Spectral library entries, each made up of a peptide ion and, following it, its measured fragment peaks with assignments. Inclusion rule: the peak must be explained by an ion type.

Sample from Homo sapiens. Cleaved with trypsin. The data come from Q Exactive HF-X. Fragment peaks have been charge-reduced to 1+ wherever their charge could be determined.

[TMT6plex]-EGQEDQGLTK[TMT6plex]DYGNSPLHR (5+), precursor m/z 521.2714
101.0712: 13% imm. Q
102.0552: 46% imm. E
110.0715: 38% imm. H
136.0761: 42% imm. Y
175.1195: 37% y1
230.1710: 100% tag ion
312.1787: 14% y2
359.2136: 23% b1
398.2250: 14% b2-18
416.2341: 42% b2
425.2633: 11% y3
516.2999: 18% a3
544.2946: 45% b3
574.3432: 36% TK[TMT6plex]D internal
609.3492: 16% y5
673.3372: 16% b4
780.4136: 34% y7
788.3651: 16% b5
943.4774: 10% y8
1516.8145: 12% y11
Assignment confidence: 99%

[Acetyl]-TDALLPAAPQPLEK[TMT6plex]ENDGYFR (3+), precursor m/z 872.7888
101.0713: 4% imm. Q
120.0812: 5% imm. F
136.0762: 4% imm. Y
141.1027: 7% PA-28 internal
144.0660: 1% b1
158.0930: 2% y1-17
159.0770: 2% DA-28 internal
169.0978: 19% PA internal
175.1196: 10% y1
183.1498: 2% LP-28 internal
187.0721: 3% DA internal
198.1244: 4% PQ-28 internal
211.1448: 2% LP internal
226.1195: 15% PQ internal
230.1711: 19% tag ion
240.1351: 12% PAA internal
241.0827: 36% b2-18
259.0936: 17% b2
282.1824: 2% LPA internal
297.1571: 2% APQ internal
302.1359: 25% a3
305.1619: 3% y2-17
312.1208: 2% b3-18
330.1308: 100% b3
337.1882: 3% PAAP internal
339.2036: 2% QPL internal
443.2152: 17% b4
465.2472: 2% PAAPQ internal
542.2742: 28% y4
771.3448: 3% y6
1257.6470: 6% y8
1386.6877: 3% y9
1579.8066: 3% y11-17
1596.8282: 31% y11
1707.8651: 3% y12-17
1724.8846: 2% y12
1821.9408: 23% y13
1892.9786: 6% y14
1964.0127: 2% y15
2061.0686: 12% y16
Assignment confidence: 99%